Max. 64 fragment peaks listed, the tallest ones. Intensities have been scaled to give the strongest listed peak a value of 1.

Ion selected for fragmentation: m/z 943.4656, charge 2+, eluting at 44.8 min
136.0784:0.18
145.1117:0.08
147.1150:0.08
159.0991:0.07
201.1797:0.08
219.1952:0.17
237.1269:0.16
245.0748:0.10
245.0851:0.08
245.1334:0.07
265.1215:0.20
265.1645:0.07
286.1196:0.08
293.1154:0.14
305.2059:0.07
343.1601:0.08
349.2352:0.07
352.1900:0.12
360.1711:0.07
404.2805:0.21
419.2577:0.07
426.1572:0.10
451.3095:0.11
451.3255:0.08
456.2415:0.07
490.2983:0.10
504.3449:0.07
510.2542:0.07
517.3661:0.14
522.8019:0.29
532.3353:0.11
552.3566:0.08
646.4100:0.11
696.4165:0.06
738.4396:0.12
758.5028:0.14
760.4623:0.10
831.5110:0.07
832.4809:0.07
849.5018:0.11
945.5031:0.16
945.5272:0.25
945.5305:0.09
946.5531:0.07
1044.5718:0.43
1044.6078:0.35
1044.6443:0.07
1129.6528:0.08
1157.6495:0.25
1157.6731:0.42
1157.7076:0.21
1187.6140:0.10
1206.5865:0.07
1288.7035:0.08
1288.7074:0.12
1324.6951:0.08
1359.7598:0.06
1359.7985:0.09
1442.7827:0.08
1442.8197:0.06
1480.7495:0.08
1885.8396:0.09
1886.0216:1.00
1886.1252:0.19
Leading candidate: (itraq8)-VIENANVIMATYED (very strong)
Modifications: an iTRAQ 8-plex tag on the N-terminus | Formula: C75[13C]7H132N19[15N]O28S | Precursor error: -14.8 ppm | Matched intensity: 24% | Bonds covered: 10 of 13 | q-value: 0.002
Identified fragments:
136.0784:0.18 imm(Y)
145.1117:0.08 ?
147.1150:0.08 ?
159.0991:0.07 ?
201.1797:0.08 ?
219.1952:0.17 ?
237.1269:0.16 ?
245.0748:0.10 y2-H2O
245.0851:0.08 ?
245.1334:0.07 ?
265.1215:0.20 ?
265.1645:0.07 ?
286.1196:0.08 ?
293.1154:0.14 ?
305.2059:0.07 ?
343.1601:0.08 ?
349.2352:0.07 ?
352.1900:0.12 ?
360.1711:0.07 ?
404.2805:0.21 b1
419.2577:0.07 ?
426.1572:0.10 y3
451.3095:0.11 ?
451.3255:0.08 ?
456.2415:0.07 ?
490.2983:0.10 ?
504.3449:0.07 ?
510.2542:0.07 ?
517.3661:0.14 b2
522.8019:0.29 ?
532.3353:0.11 ?
552.3566:0.08 ?
646.4100:0.11 b3
696.4165:0.06 ?
738.4396:0.12 ?
758.5028:0.14 ?
760.4623:0.10 b4
831.5110:0.07 ?
832.4809:0.07 ?
849.5018:0.11 ?
945.5031:0.16 ?
945.5272:0.25 ?
945.5305:0.09 b6
946.5531:0.07 ?
1044.5718:0.43 ?
1044.6078:0.35 b7
1044.6443:0.07 ?
1129.6528:0.08 ?
1157.6495:0.25 ?
1157.6731:0.42 b8
1157.7076:0.21 ?
1187.6140:0.10 ?
1206.5865:0.07 ?
1288.7035:0.08 ?
1288.7074:0.12 b9
1324.6951:0.08 ?
1359.7598:0.06 b10
1359.7985:0.09 ?
1442.7827:0.08 b11-H2O
1442.8197:0.06 ?
1480.7495:0.08 ?
1885.8396:0.09 ?
1886.0216:1.00 ?
1886.1252:0.19 ?

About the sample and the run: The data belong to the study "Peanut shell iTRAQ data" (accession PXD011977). Sampled organism(s): Arachis hypogaea. Recorded for this sample: run type: fraction series; material: shell; extract: high-pH reversed-phase peptide fraction; itraq channels: mixed treatment conditions. Enzyme: trypsin. Instrument | TripleTOF 5600.